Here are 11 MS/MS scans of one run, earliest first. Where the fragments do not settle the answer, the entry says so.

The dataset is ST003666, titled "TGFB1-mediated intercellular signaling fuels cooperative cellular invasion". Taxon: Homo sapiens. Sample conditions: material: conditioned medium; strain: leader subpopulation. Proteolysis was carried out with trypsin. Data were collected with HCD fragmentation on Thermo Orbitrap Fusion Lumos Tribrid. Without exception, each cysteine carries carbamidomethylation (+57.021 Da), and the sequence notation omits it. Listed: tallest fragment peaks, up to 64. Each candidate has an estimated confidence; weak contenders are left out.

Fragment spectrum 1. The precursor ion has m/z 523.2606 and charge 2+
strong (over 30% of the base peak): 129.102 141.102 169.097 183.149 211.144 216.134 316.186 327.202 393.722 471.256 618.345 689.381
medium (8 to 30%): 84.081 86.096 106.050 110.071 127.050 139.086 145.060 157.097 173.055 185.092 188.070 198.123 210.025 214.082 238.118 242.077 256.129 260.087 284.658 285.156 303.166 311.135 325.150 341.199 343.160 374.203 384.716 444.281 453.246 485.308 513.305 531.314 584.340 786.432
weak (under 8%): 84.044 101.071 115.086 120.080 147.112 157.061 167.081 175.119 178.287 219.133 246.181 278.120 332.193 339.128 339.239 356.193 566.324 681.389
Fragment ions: immonium K-NH3 84.081; immonium L/I 86.096; y1+ 106.050; a2+ 145.060; b2+ 173.055; y2+ 219.133; internal SPA-H2O 238.118; b3-H2O+ 242.077; internal SPA 256.129; b3+ 260.087; internal SSK-H2O 285.156; internal SSK 303.166; y3+ 316.186; b4-H2O+ 339.128; internal KPI 339.239; internal SPAS 343.160; internal ASSK 374.203; y8-H2O++ 384.716; y8++ 393.722; y4+ 444.281; internal PASSK 471.256; y5-H2O+ 513.305; y5+ 531.314; y6+ 618.345; y7+ 689.381; y8+ 786.432
Ranking:
#1 GDSPASSKPIS | 0.99
Bond coverage: 9 of 10
Specificity: one end was not made by the enzyme

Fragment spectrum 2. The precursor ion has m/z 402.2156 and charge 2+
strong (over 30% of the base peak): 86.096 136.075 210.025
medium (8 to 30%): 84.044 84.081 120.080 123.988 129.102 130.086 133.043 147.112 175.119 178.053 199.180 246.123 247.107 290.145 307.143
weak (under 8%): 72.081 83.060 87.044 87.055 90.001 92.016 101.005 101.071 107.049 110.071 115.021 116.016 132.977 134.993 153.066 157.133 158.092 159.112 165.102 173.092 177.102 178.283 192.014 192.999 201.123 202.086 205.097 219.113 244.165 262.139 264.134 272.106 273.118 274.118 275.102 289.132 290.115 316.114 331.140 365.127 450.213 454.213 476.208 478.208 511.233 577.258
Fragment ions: immonium L/I 86.096; y1-NH3+ 158.092; y1+ 175.119; a2+ 199.180; y2-NH3+ 273.118; y5++ 289.132; y2+ 290.145; y4+ 476.208; y5+ 577.258
Ranking:
#1 LLTADDR | 0.45

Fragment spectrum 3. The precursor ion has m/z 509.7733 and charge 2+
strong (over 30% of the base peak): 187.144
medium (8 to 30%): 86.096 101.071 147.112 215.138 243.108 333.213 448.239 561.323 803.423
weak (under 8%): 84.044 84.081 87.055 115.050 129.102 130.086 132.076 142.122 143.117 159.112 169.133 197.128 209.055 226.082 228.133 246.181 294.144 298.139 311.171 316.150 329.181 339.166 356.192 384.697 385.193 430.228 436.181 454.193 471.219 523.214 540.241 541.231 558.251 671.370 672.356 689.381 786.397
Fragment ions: immonium K-NH3 84.081; immonium L/I 86.096; immonium N 87.055; y2-H2O+ 215.138; y3-H2O+ 329.181; b7-H2O++ 384.697; b7-NH3++ 385.193; y4-H2O+ 430.228; y4+ 448.239; b6+ 672.356; b7+ 786.397
Ranking:
#1 KVIDDTNIT | 0.70

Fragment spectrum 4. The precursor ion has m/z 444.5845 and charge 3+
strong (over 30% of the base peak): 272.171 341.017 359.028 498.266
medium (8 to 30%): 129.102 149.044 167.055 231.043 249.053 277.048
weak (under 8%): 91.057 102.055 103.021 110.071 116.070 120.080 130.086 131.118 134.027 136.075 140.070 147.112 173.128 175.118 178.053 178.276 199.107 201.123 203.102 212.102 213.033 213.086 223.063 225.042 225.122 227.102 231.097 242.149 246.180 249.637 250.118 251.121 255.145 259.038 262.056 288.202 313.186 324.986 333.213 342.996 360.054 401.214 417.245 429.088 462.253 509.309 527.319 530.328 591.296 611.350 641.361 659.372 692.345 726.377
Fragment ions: immonium E 102.055; y1-H2O+ 129.102; y1-NH3+ 130.086; y1+ 147.112; a2+ 173.128; b2+ 201.123; y2+ 246.180; y3+ 333.213; y4+ 462.253; b5-H2O+ 509.309; b5+ 527.319; y5+ 591.296; y6+ 692.345
Ranking:
#1 SLKPTLTEESVK | 0.90
Bond coverage: 8 of 11
Specificity: one end was not made by the enzyme

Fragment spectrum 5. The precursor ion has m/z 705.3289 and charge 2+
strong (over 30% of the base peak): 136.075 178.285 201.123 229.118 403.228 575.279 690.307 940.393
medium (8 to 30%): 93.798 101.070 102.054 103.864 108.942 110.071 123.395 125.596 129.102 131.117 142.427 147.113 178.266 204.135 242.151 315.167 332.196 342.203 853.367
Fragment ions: immonium Q 101.070; y1-H2O+ 129.102; immonium Y 136.075; y1+ 147.113; a2+ 201.123; y2+ 204.135; b2+ 229.118; internal LQ 242.151; y3-NH3+ 315.167; y3+ 332.196; b3+ 342.203; y4+ 403.228; y6+ 575.279; y7+ 690.307; y8+ 853.367; y9+ 940.393
Ranking:
#1 LDLQSYDGDAQGK | 0.99
Bond coverage: 10 of 12
Specificity: one end was not made by the enzyme

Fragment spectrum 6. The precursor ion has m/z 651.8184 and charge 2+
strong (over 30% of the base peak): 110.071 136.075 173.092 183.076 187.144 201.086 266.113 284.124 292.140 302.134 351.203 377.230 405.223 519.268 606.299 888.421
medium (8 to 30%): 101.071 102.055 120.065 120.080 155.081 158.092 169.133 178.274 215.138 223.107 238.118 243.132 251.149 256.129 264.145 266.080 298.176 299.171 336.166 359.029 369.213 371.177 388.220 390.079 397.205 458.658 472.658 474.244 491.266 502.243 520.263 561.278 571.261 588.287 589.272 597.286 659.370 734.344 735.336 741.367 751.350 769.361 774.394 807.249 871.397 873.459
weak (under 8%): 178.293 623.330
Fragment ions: a1+ 102.055; immonium H 110.071; y1+ 120.065; immonium Y 136.075; a2+ 173.092; b2-H2O+ 183.076; b2+ 201.086; b3-H2O+ 284.124; internal PGH 292.140; b3+ 302.134; internal TIPG 369.213; b4-H2O+ 397.205; internal IPGH 405.223; b10-NH3++ 502.243; internal PGHLN 519.268; y5+ 597.286; internal PGHLNS 606.299; y6+ 734.344; y8-NH3+ 871.397; y8+ 888.421
Ranking:
#1 EATIPGHLNSYT | 0.99
Bond coverage: 6 of 11
Specificity: one end was not made by the enzyme

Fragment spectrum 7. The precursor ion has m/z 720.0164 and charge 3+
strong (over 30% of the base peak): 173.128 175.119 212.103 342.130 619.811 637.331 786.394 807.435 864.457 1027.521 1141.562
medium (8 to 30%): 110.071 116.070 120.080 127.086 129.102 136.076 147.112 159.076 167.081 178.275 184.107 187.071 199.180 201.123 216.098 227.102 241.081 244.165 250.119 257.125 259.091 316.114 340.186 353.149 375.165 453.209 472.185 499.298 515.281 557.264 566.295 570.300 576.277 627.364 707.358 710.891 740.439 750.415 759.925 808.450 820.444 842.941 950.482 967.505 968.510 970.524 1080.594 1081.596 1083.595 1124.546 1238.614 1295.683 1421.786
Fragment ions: y1+ 175.119; b2-H2O+ 241.081; b2+ 259.091; y4+ 499.298; y5+ 627.364; y6+ 740.439; y15++ 786.394; y16++ 842.941; y18++ 950.482
Ranking:
#1 EESQLPGTGGPEDVLQPVQR, carrying a sodium ion in place of a proton (+21.982 Da) at an undetermined site | 0.40

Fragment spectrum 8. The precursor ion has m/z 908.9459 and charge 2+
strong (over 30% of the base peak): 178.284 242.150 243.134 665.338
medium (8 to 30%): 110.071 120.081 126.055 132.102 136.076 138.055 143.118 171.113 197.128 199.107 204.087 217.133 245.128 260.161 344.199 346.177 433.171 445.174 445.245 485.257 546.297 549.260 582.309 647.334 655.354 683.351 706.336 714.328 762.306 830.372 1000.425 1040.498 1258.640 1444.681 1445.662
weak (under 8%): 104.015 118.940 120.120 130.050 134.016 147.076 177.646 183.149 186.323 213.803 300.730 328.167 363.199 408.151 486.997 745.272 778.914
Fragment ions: immonium H 110.071; immonium F 120.081; y1+ 132.102; immonium Y 136.076; a2+ 171.113; b2+ 199.107; y2-H2O+ 242.150; y2-NH3+ 243.134; y2+ 260.161; b3-H2O+ 328.167; internal PFV 344.199; b3+ 346.177; internal PGYD 433.171; b4+ 445.245; b5+ 546.297; b10-H2O++ 549.260; a6+ 655.354; b6-H2O+ 665.338; b6+ 683.351
Ranking:
#1 TPFVTHPGYDTGNGIQL | 0.90
Bond coverage: 7 of 16
Specificity: one end was not made by the enzyme

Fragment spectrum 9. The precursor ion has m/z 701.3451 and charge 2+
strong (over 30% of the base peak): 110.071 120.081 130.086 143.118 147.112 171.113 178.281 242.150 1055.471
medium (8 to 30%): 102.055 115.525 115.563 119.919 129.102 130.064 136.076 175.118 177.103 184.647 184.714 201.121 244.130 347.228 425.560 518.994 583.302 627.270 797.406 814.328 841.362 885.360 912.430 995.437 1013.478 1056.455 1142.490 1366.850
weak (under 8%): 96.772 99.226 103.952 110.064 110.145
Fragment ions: immonium F 120.081; y1-H2O+ 129.102; y1-NH3+ 130.086; a2+ 143.118; y1+ 147.112; b2+ 171.113; internal SI 201.121; b3+ 242.150; y3+ 347.228; y5+ 583.302; y7+ 797.406; y8+ 912.430; y9+ 1013.478; b10+ 1055.471; b11+ 1142.490
Ranking:
#1 GLAFTDVDVDSIK with a sodium ion in place of a proton (+21.982 Da); the site is not settled | 0.90

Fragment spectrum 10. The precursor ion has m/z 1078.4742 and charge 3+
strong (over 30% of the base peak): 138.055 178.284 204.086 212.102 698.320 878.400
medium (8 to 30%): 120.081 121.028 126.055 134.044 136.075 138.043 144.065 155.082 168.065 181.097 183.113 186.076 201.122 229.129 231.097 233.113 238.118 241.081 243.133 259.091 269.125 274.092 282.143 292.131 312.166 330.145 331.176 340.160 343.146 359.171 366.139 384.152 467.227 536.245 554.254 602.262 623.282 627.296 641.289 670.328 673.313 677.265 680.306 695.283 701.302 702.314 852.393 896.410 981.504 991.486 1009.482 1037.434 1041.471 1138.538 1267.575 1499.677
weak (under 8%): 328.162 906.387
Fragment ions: immonium F 120.081; y1+ 134.044; immonium Y 136.075; y2+ 233.113; b2+ 292.131; b7-H2O+ 677.265; b7+ 695.283; b10+ 906.387; b11+ 1037.434; y16+ 1499.677
Ranking:
#1 YQSAGGMPGGMPGGFPGGGAPPSGGASSGPTIEEVD | 0.60

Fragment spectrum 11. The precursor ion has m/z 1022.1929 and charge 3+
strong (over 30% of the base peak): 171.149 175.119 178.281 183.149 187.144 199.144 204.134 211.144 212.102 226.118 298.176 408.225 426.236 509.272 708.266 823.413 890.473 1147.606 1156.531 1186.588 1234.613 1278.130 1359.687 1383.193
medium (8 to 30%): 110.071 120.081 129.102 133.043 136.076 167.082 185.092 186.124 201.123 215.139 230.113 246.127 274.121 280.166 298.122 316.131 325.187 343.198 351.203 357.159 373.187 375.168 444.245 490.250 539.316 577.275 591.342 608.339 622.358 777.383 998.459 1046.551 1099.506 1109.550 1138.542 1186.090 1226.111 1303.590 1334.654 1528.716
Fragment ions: immonium H 110.071; a2+ 171.149; y1+ 175.119; b2+ 199.144; internal VTP-H2O 280.166; internal VTP 298.176; internal VSW 373.187; internal PTNL 426.236; y4+ 577.275; y6+ 777.383; y7+ 890.473; y9+ 1046.551; y10+ 1147.606; y21++ 1186.090; b23-NH3++ 1186.588; y22-NH3++ 1226.111; y22++ 1234.613; y23++ 1278.130; y24++ 1334.654; y12+ 1359.687; y25++ 1383.193
Ranking:
#1 VVTPLSPPTNLHLEANPDTGVLTVSWER plus a sodium ion in place of a proton (+21.982 Da), site not determined | 0.90